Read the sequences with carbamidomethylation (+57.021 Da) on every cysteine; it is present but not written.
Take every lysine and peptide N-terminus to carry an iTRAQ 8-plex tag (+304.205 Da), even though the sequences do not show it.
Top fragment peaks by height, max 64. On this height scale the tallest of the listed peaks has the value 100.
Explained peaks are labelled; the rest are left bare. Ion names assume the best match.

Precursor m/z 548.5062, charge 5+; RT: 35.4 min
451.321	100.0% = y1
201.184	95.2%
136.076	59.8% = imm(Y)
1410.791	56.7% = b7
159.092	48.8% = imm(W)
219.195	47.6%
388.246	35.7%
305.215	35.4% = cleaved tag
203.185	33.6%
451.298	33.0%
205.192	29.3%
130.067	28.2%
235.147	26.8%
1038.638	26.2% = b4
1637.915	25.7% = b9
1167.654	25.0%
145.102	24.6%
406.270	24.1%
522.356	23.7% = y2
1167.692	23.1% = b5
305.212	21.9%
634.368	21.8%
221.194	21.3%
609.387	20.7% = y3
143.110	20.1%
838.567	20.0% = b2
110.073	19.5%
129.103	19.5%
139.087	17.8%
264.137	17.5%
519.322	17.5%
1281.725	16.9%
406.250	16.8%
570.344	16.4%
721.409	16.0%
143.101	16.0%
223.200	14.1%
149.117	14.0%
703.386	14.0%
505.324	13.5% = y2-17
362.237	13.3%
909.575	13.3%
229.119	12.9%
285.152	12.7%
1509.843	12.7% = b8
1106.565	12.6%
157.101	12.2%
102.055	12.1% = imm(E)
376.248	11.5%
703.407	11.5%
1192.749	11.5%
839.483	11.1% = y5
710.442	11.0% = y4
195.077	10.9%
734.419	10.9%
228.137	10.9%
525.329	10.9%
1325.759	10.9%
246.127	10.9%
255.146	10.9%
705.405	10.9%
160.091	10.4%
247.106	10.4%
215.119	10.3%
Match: TKAEEWGVQYVETSAK
Confidence: 99%
PTMs: only the fixed ones | Backbone bonds with an ion: 11 of 15 | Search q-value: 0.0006 | From protein: Small monomeric GTPase (RALB, A0ABI7WS07) | Taxon: Felis catus | Observed mass: 2737.495 Da

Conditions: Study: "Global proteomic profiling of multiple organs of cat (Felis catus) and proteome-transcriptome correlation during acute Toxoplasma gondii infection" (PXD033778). Origin (species): Felis catus. Sample conditions: time: 7 days post-infection. Enzyme: trypsin. The mass spectrometer used for acquisition was TripleTOF 5600.